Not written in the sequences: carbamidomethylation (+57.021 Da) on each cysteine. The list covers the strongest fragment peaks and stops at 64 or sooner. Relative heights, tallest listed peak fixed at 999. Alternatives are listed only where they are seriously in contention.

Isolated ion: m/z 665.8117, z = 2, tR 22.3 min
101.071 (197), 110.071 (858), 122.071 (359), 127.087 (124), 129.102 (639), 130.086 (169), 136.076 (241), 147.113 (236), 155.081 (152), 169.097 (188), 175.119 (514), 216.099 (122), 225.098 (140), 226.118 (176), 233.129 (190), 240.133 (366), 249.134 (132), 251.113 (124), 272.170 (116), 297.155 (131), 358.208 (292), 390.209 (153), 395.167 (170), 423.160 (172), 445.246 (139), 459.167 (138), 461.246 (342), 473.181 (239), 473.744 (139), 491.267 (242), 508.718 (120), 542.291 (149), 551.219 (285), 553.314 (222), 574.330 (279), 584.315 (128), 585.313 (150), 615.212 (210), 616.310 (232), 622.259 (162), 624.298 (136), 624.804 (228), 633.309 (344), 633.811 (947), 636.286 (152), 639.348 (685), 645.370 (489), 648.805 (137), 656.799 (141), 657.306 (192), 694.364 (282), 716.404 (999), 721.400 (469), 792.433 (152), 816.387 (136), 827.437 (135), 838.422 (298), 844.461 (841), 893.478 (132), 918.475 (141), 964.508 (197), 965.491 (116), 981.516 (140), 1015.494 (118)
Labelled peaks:
mz,ion
101.071,immonium Q
110.071,immonium H
175.119,y1
390.209,y3
423.160,b4-64
461.246,y4
491.267,y9^2
551.219,b5-64
574.330,y5
615.212,b5
622.259,b6-64
633.811,prec-64^2
645.370,y6
656.799,prec-18^2
657.306,prec-18^2 iso1
716.404,y7
827.437,y8-17
844.461,y8
981.516,y9
Top candidate: [Formyl]-SM[Oxidation]SHQAAIASQR
Certainty: likely
Not ruled out: SM[Oxidation]S[Formyl]HQAAIASQR [unlikely]; S[Formyl]M[Oxidation]SHQAAIASQR [unlikely]
The site of the modification is ambiguous.
Source protein: Vacuolar protein sorting-associated protein 26B (VPS26B, Q4G0F5); Location: 302-313; Protein's organism: Homo sapiens

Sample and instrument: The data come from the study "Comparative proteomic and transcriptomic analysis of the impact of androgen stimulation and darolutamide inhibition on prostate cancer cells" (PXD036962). The sample was sourced from Homo sapiens. Recorded for this sample: strain: VCaP; material: prostate cancer cell line. Proteins were proteolysed with trypsin. Mass spectrometer Q Exactive Plus, fragmentation HCD.